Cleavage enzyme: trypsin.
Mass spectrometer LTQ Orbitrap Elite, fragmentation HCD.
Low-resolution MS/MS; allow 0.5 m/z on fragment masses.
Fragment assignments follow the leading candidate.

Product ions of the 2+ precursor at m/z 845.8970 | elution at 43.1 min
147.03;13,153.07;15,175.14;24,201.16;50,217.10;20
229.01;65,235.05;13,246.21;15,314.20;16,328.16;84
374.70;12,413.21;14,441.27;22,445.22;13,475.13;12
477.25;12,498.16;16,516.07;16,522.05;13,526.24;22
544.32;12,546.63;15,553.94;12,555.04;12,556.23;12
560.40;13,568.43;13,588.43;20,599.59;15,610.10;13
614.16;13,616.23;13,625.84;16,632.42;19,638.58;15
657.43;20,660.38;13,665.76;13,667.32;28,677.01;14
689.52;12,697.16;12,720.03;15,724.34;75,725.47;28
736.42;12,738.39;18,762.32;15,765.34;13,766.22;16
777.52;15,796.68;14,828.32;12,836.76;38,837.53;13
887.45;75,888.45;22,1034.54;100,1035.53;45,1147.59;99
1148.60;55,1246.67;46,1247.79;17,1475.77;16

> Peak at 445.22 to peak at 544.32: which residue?
gap=99.10; residue=valine (V); residue mass=99.07

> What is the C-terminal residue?
R, arginine.

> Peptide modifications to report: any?
No, there is none to report.

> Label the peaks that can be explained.
175.14	y1
667.32	y5
724.34	y6
887.45	y7
1034.54	y8
1147.59	y9
1246.67	y10
689.52	y11++
217.10	b2
314.20	b3
445.22	b4
544.32	b5
657.43	b6
526.24	b5-H2O
836.76	parent-H2O++
725.47	y6 isotope
888.45	y7 isotope
1035.53	y8 isotope
1148.60	y9 isotope
1247.79	y10 isotope

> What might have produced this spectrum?
SEPMVIFYGYNTNR
Match probability: 0.99
Alternatives: none in contention

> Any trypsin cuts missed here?
Zero.